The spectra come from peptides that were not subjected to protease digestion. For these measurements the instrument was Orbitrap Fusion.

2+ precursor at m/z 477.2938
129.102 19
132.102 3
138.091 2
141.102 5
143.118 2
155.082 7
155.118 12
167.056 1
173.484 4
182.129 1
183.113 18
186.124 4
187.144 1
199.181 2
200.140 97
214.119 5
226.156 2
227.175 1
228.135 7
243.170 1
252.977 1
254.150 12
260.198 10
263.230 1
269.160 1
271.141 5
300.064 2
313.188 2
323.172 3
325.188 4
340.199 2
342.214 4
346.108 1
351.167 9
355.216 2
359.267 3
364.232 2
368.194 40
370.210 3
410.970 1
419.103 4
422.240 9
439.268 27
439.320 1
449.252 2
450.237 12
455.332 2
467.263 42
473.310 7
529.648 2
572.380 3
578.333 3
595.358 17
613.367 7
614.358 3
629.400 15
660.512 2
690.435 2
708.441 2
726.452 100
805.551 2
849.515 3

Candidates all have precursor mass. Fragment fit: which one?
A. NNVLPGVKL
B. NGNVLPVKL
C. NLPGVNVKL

Candidate C, NLPGVNVKL. Count the b and y ions that match: 3 for A, 3 for B and 9 for C.

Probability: 0.99
Labelled peaks:
y7 726.452
a2 200.140
internal-PGVNV 467.263
internal-PGVN 368.194
internal-PGVNVK 595.358
y6 629.400
internal-PGV 254.150
y2 260.198
b2 228.135
internal-PG 155.082
y4 473.310
internal-GVN 271.141
internal-VN 214.119
b3 325.188
internal-NVK 342.214
internal-VN-CO 186.124
internal-GVNV 370.210
y5 572.380
y3 359.267
y1 132.102
internal-VNV 313.188
y7-NH3++ 355.216
y2-NH3 243.170